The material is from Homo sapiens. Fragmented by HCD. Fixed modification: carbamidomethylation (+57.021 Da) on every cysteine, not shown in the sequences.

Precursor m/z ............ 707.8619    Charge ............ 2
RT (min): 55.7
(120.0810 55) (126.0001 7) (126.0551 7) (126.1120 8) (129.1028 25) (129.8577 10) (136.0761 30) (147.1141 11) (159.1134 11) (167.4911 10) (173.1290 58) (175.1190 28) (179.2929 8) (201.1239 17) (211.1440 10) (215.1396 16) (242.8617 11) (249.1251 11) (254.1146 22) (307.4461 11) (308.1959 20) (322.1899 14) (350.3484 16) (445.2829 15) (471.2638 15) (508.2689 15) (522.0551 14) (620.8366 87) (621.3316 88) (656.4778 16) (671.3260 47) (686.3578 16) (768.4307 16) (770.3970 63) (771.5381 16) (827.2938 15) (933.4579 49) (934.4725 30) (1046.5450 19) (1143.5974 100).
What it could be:
* SSPPLYVYWFR [0.99]
Modified residues: none
Mass error: +0.8 ppm
Matched intensity: 54%
Backbone bonds with an ion: 9 of 10
Neutral mass: 1413.709 Da
Order not shown by the fragments: none
Interpreted peaks: y1 = 175.12, y2 = 322.19, y3 = 508.27, y4 = 671.33, y5 = 770.40, y6 = 933.46, y7 = 1046.55, y8 = 1143.60, y9++ = 620.84, b3-H2O = 254.11, internal PL = 211.14, internal PPL = 308.20, F immonium = 120.08, Y immonium = 136.08